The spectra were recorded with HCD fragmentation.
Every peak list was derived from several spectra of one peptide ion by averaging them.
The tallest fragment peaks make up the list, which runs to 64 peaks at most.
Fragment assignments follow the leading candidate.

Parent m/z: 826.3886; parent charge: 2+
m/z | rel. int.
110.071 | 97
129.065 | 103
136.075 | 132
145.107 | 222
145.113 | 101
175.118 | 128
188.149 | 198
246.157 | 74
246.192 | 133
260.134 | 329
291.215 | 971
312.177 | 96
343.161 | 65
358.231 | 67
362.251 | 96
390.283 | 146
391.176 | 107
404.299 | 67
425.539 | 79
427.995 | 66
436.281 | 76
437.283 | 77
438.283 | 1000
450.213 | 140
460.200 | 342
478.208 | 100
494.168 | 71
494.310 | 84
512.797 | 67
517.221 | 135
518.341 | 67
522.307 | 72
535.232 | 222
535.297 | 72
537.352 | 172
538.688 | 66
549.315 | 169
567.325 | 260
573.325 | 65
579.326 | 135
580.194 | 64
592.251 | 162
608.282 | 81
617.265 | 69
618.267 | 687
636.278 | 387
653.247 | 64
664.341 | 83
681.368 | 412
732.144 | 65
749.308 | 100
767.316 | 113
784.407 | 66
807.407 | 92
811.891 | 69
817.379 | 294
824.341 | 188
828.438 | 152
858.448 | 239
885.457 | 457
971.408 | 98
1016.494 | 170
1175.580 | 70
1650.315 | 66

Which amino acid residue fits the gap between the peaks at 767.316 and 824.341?
A difference of 57.025 is observed; it matches glycine (G), residue mass 57.021.

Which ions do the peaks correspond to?
y1 (291.215); y2 (438.283); y3 (567.325); y4 (681.368); y5 (828.438); y6 (885.457); y7 (1016.494); b1 (260.134); b2 (391.176); b3 (478.208); b4 (535.232); b5 (636.278); b6 (767.316); b7 (824.341); b8 (971.408); y3-18 (549.315); y4-17 (664.341); b3-18 (460.200); b4-18 (517.221); b5-18 (618.267); b6-18 (749.308); a3 (450.213); a5 (608.282); p-18(2+) (817.379); cleaved tag (145.107)

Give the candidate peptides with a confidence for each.
(itraq4)-DMSGTMGFNEFK(itraq4)
Conf.: 99%

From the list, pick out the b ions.
b1, b2, b3, b4, b5, b6, b7 and b8.

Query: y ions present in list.
y1, y2, y3, y4, y5, y6 and y7.

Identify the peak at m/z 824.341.
m/z 824.341 represents b7, namely the first 7 residues (DMSGTMG), charge 1+.